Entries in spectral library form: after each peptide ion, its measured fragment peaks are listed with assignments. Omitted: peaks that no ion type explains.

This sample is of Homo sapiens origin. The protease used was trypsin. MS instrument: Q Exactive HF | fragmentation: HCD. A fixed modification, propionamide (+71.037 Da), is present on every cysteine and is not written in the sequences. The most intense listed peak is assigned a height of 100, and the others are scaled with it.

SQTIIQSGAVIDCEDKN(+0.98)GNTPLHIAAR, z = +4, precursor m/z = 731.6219
216.10 100 b2
228.13 8 GAV internal
299.14 71 b3-18
315.17 11 SGAV internal
317.15 49 b3
317.19 16 y3
329.18 9 IQS internal
389.24 16 y7^2
412.22 47 b4-18
430.23 11 b4
430.28 12 y4
525.30 13 y10^2
567.34 17 y5
582.81 9 y11^2
646.86 14 y12^2
646.98 8 y17^3
722.69 8 y20^3
751.71 13 y21^3
777.47 50 y7
847.40 8 y15-17^2
855.92 28 y15^2
878.52 8 y8
904.43 18 y16-18^2
913.43 46 y16^2
969.97 49 y17^2
1019.51 30 y18^2
1049.59 38 y10
1083.54 27 y20^2
1127.06 80 y21^2
1146.59 11 y11-18
1164.60 67 y11
1182.57 28 y22-17^2
1191.09 11 y22^2
1247.61 10 b23^2
1292.71 17 y12
1407.73 10 y13
Estimated confidence: 99%

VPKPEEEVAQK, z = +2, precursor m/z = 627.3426
101.07 4 imm. Q
129.10 44 y1-18
130.09 4 y1-17
147.11 10 y1
169.13 15 a2
197.13 15 b2
200.10 1 AQ internal
226.16 57 PK internal
227.10 1 PE internal
257.16 2 y2-18
258.14 4 y2-17
275.17 4 y2
307.21 2 b3-18
325.22 13 b3
346.21 7 y3
356.15 2 PEE internal
422.28 1 b4
445.28 4 y4
465.23 10 y8^2
485.19 4 PEEE internal
520.77 4 y9-17^2
529.28 21 y9^2
569.29 1 y10-17^2
577.81 29 y10^2
584.26 5 PEEEV internal
618.82 6 precursor-17^2
655.29 5 PEEEVA internal
703.37 4 y6
710.34 1 PKPEEE internal
809.40 5 b7
832.41 4 y7
908.48 4 b8
911.45 5 y8-18
912.43 4 y8-17
929.46 100 y8
979.51 7 b9
1039.54 1 y9-18
1057.55 16 y9
1107.57 4 b10
1154.61 4 y10
Estimated confidence: 99%